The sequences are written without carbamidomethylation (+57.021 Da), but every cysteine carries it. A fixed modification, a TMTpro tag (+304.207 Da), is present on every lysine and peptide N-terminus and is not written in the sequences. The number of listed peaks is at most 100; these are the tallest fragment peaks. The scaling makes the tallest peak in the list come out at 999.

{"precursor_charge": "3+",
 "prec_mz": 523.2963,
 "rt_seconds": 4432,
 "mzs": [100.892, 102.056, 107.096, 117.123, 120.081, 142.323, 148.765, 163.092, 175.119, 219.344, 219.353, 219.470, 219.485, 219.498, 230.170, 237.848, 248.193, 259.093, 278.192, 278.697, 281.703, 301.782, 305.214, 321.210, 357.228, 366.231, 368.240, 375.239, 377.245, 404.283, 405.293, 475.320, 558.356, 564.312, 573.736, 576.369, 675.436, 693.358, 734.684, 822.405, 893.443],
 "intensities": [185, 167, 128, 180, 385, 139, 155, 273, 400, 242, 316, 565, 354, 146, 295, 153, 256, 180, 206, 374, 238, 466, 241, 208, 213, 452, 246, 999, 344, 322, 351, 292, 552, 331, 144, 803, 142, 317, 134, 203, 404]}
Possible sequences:
1. VATVAEEEFIR [probable]
Modified residues: only the fixed ones
Monoisotopic mass: 1566.8578 Da
Error: +5.9 ppm
Intensity explained: 36%
Bond coverage: 8 of 10
Source protein: Alanine-tRNA ligase (At2g45060, Q94AZ5)
Measured neutral mass: 1566.867 Da
Identified fragments:
175.12 y1
564.31 y4
693.36 y5
822.41 y6
893.44 y7
404.28 b1
475.32 b2
576.37 b3
675.44 b4
558.36 b3-H2O
102.06 E immonium
120.08 F immonium
305.21 intact tag

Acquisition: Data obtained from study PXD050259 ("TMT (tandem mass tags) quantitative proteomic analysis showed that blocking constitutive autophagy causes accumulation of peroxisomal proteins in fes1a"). The sample was sourced from Arabidopsis thaliana. Sample conditions: material: seedlings; medium: MS solid medium. The sample was digested using trypsin. Fragmentation: HCD; instrument: Q Exactive HF.